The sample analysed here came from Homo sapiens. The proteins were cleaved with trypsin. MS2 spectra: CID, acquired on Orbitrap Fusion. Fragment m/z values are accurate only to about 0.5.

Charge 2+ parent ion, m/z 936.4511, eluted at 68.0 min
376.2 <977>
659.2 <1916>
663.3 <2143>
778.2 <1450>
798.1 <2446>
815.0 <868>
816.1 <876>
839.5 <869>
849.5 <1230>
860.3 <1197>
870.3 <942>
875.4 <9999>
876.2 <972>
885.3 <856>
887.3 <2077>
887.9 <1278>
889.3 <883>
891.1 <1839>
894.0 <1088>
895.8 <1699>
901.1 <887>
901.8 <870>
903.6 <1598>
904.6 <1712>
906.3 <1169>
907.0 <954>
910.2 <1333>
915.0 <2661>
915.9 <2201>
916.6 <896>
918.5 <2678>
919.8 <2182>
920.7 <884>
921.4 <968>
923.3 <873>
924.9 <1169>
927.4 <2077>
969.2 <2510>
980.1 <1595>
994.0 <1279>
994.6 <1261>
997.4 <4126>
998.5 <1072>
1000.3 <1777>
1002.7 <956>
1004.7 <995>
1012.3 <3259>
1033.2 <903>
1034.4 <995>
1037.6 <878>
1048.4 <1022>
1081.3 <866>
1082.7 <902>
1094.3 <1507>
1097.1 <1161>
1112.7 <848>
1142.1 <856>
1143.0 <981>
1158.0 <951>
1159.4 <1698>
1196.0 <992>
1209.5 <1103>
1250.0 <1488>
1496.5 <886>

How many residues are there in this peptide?
Peptide length = 14 residues.

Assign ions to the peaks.
376.2,y1 +K[TMT6plex]
663.3,y4 +TGE
778.2,y5 +D
875.4,y6 +P
1012.3,y7 +H
1159.4,y8 +F
659.2,y10^2 +SA
860.3,b7
997.4,b8 +H
1094.3,b9 +P
1209.5,b10 +D
1496.5,b13 +TGE
927.4,precursor-H2O^2
876.2,y6+i
998.5,b8+i

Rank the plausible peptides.
YIYDSAFHPDTGEK[TMT6plex] (prob. 99%)

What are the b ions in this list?
b7, b8, b9, b10 and b13.